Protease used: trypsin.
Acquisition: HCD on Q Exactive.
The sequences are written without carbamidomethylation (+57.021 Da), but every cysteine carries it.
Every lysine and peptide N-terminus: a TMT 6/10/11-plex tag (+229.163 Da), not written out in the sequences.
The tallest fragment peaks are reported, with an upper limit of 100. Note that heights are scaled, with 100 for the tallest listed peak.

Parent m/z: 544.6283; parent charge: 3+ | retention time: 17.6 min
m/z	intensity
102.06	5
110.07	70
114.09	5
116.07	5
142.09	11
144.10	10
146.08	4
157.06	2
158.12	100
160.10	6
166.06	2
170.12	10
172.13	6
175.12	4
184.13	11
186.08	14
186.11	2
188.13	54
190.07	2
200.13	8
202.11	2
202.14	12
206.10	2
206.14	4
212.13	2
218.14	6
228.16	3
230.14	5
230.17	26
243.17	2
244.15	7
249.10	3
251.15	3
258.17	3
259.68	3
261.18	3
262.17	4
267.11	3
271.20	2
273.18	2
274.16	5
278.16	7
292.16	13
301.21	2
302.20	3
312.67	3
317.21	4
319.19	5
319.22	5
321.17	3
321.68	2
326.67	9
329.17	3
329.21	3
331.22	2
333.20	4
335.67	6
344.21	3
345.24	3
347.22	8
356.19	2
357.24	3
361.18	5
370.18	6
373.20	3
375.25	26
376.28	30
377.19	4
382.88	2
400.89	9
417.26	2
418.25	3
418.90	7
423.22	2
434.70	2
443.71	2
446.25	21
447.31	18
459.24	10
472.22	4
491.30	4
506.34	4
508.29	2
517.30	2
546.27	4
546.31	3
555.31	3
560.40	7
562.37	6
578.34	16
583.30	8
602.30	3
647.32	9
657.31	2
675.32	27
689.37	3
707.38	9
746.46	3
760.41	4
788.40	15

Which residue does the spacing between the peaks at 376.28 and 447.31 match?
Taking the difference yields 71.03, in agreement with alanine (A), residue mass 71.04.

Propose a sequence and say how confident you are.
#1 SEHSSEGELAK	99%

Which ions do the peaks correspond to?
{"imm(E)": 102.06, "imm(H)": 110.07, "tag ion": 230.17, "b3(2+)": 292.16, "b1": 317.21, "b4-H2O(2+)": 326.67, "b4(2+)": 335.67, "b5-H2O(2+)": 370.18, "y1": 376.28, "a2": 418.25, "b6-H2O(2+)": 434.70, "b6(2+)": 443.71, "b2": 446.25, "y2": 447.31, "b7(2+)": 472.22, "a3": 555.31, "y3": 560.40, "b3": 583.30, "y5": 746.46}

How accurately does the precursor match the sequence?
The mass error is +3.8 ppm, as the calculated m/z is 544.6262.

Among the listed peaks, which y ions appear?
y1, y2, y3 and y5.